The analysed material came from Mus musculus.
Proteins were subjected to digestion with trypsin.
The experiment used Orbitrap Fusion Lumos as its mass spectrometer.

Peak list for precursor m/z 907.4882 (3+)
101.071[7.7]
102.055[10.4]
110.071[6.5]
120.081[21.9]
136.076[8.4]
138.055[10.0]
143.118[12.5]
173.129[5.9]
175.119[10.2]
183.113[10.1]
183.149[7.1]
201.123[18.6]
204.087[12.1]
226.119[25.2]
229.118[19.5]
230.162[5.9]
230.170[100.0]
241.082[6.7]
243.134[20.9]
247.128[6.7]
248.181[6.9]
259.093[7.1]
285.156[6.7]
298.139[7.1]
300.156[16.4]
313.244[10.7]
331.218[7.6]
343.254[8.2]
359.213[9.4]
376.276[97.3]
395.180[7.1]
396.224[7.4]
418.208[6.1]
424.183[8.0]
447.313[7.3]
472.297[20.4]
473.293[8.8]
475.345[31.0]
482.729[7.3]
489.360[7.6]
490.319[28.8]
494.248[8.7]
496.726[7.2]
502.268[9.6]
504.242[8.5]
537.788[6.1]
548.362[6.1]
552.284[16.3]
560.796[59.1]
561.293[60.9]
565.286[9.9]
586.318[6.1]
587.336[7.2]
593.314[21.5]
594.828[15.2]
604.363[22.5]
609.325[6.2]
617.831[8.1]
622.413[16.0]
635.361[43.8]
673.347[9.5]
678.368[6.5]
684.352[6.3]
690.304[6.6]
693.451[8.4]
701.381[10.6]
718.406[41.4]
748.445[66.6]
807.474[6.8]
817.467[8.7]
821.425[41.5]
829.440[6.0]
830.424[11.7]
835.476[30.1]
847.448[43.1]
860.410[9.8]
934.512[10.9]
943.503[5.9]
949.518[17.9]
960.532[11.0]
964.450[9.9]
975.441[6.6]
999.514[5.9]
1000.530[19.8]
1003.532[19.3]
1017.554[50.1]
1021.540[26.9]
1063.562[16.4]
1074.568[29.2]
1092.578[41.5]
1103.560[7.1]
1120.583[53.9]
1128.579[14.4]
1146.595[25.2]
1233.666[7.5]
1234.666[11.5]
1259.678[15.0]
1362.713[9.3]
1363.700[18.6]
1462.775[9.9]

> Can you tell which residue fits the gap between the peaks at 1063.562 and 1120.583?
The gap equals 57.021 and corresponds to glycine (G), which has a residue mass of 57.021.

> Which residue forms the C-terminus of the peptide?
Residue: lysine (K).

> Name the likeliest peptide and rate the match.
(+229.16)-ELYLSNNGIEVIEGLENNNK(+229.16)
Confidence: secure, 99%

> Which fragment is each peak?
102.06: immonium E, 136.08: immonium Y, 173.13: int LS-CO, 183.11: int LS-H2O, 201.12: int LS, 229.12: int EV, 230.17: cleaved tag, 243.13: int IE, 285.16: int NGI, 300.16: int GIE, 331.22: a1, 359.21: b1, 376.28: y1, 472.30: b2, 473.29: y2-NH3, 490.32: y2, 565.29: y8-NH3++, 587.34: y3-NH3, 604.36: y3, 635.36: b3, 701.38: y4-NH3, 718.41: y4, 748.45: b4, 817.47: b5-H2O, 830.42: y5-NH3, 835.48: b5, 847.45: y5, 943.50: y15++, 949.52: b6, 960.53: y6, 1000.53: y7-NH3, 1017.55: y7, 1063.56: b7, 1103.56: b8-NH3, 1120.58: b8, 1128.58: y8-H2O, 1146.60: y8, 1233.67: b9, 1259.68: y9, 1362.71: b10